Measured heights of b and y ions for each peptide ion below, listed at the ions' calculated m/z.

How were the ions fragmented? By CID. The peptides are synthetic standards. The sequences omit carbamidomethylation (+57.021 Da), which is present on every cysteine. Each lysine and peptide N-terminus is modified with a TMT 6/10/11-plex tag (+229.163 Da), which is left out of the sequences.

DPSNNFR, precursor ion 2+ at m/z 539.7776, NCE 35
175.119  40 y(1);
322.187  20 y(2);
345.197  749 b(1);
436.230  10 y(3);
442.250  10 b(2);
529.282  40 b(3);
550.273  10 y(4);
637.305  10 y(5);
643.325  60 b(4);
734.358  999 y(6);
757.368  130 b(5);
904.436  60 b(6)

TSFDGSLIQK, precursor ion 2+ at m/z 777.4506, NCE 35
331.218  50 b(1);
376.276  130 y(1);
418.250  40 b(2);
504.334  180 y(2);
565.318  50 b(3);
617.418  140 y(3);
680.345  969 b(4);
730.502  70 y(4);
737.367  40 b(5);
817.534  40 y(5);
824.399  90 b(6);
874.556  999 y(6);
937.483  150 b(7);
989.583  110 y(7);
1050.567  200 b(8);
1136.651  80 y(8);
1178.625  130 b(9);
1223.683  120 y(9)

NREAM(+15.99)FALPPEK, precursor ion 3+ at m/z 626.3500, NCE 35
301.689  130 y(3)^2;
315.182  10 b(3)^2;
350.216  569 y(4)^2;
350.701  100 b(4)^2;
376.276  150 y(1);
406.758  20 y(5)^2;
424.218  30 b(5)^2;
497.753  40 b(6)^2;
500.314  10 b(2);
505.318  70 y(2);
533.271  370 b(7)^2;
589.328  30 y(8)^2;
589.813  999 b(8)^2;
602.371  300 y(3);
638.339  50 b(9)^2;
689.368  10 y(10)^2;
699.424  709 y(4);
700.394  130 b(4);
751.387  40 b(11)^2;
767.418  20 y(11)^2;
812.508  50 y(5);
847.429  10 b(5);
1065.535  50 b(7);
1177.649  20 y(8);
1178.619  240 b(8)

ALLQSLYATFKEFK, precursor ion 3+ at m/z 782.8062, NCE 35
301.207  425 b(1);
376.276  446 y(1);
414.291  574 b(2);
505.326  298 y(4)^2;
523.344  659 y(2);
527.375  468 b(3);
578.860  446 y(5)^2;
629.384  786 y(6)^2;
652.387  574 y(3);
655.434  617 b(4);
664.903  574 y(7)^2;
742.466  425 b(5);
746.434  786 y(8)^2;
802.976  298 y(9)^2;
846.492  765 y(10)^2;
848.016  744 b(11)^2;
855.550  510 b(6);
910.522  957 y(11)^2;
912.537  999 b(12)^2;
967.064  978 y(12)^2;
986.071  574 b(13)^2;
1009.645  404 y(4);
1018.613  446 b(7);
1023.606  957 y(13)^2;
1089.651  340 b(8);
1156.713  234 y(5);
1190.698  170 b(9);
1257.761  191 y(6);
1328.798  191 y(7);
1337.767  21 b(10);
1491.861  149 y(8);
1691.977  21 y(10)

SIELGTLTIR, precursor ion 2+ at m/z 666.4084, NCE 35
288.203  42 y(2);
317.202  298 b(1);
389.251  53 y(3);
430.286  244 b(2);
451.769  11 y(8)^2;
502.335  74 y(4);
559.329  999 b(3);
603.382  64 y(5);
660.404  202 y(6);
672.413  149 b(4);
729.434  234 b(5);
773.488  744 y(7);
830.482  340 b(6);
902.531  457 y(8);
943.566  223 b(7);
1015.615  372 y(9);
1044.614  319 b(8);
1157.698  117 b(9)

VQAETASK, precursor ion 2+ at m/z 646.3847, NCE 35
318.200  30 y(4)^2;
329.239  689 b(1);
376.276  549 y(1);
382.721  110 y(5)^2;
418.240  879 y(6)^2;
457.297  729 b(2);
463.308  569 y(2);
482.269  50 y(7)^2;
528.334  440 b(3);
534.345  400 y(3);
635.393  909 y(4);
657.377  509 b(4);
758.425  320 b(5);
764.435  470 y(5);
829.462  400 b(6);
835.472  859 y(6);
916.494  300 b(7);
963.531  999 y(7)